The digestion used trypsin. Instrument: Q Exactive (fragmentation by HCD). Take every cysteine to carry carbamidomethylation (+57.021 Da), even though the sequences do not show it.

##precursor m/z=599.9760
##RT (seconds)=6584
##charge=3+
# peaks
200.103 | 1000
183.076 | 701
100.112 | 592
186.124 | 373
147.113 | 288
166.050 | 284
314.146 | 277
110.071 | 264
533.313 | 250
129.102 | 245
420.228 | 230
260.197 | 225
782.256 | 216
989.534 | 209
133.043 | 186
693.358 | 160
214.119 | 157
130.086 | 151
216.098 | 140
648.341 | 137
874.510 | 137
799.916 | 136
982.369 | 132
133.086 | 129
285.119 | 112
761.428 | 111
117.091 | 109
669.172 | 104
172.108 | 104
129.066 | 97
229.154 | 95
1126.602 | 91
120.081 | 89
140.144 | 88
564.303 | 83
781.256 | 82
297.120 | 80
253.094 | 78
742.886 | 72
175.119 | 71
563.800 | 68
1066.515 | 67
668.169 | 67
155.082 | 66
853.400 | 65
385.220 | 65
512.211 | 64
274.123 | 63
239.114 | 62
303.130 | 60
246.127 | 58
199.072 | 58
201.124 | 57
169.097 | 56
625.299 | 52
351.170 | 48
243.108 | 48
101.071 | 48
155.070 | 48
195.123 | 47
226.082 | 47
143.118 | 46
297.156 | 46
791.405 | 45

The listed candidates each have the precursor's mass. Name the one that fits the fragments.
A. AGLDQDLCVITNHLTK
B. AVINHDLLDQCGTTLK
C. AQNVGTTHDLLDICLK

The answer is C, AQNVGTTHDLLDICLK. Matched b and y ions stand at 2 for A, 2 for B and 15 for C.

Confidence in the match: 0.99
Fragment annotation:
y1	147.11
y2	260.20
y3	420.23
y4	533.31
y5	648.34
y6	761.43
y7	874.51
y8	989.53
y9	1126.60
y9²⁺	563.80
y12²⁺	693.36
y13²⁺	742.89
y14²⁺	799.92
b2	200.10
b3	314.15
y1-H2O	129.10
y1-NH3	130.09
y14-NH3²⁺	791.41
b2-NH3	183.08
b3-NH3	297.12
a2	172.11
internal NV-CO	186.12
internal NV	214.12
internal TH	239.11
internal QN	243.11
internal IC-CO	246.13
internal HD	253.09
internal IC	274.12
Q immonium	101.07
H immonium	110.07
C(cam) immonium	133.04
y9²⁺ M+1	564.30